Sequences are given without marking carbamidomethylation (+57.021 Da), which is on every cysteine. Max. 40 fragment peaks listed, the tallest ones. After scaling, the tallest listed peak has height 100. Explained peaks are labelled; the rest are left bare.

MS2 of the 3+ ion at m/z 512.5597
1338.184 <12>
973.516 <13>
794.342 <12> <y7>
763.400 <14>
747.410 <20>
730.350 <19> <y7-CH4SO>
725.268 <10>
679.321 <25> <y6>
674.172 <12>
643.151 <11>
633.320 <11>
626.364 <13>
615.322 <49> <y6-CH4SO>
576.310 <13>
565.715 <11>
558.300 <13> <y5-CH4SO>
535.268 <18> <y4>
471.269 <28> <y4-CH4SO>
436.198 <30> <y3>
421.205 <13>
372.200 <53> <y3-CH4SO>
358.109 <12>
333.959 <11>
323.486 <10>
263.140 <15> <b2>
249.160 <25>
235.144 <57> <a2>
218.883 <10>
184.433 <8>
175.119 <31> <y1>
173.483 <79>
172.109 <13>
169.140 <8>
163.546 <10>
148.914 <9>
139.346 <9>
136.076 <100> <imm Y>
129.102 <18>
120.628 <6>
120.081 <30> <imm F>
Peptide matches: {"VYFGM[+15.9949]QDGSVNM[+15.9949]R": "99%"}
Modified residues: oxidation on M5 and oxidation on M12
Formula: C64H98N18O22S2
Backbone bonds with an ion: 6 of 12
Measured neutral mass: 1534.657 Da
Residues the ladder does not order: V1-Y2, F3-Q6, G8-S9, N11-M12

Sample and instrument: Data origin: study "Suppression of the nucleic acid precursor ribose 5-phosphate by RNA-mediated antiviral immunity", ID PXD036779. The sample under study is from Homo sapiens. Sample conditions: strain: HEK293 (PKR suppressed); material: cells; time: 48 h after transfection; extract: GFP-Trap pull-down, tryptic digest. The digesting enzyme was trypsin. Recorded on Orbitrap Fusion.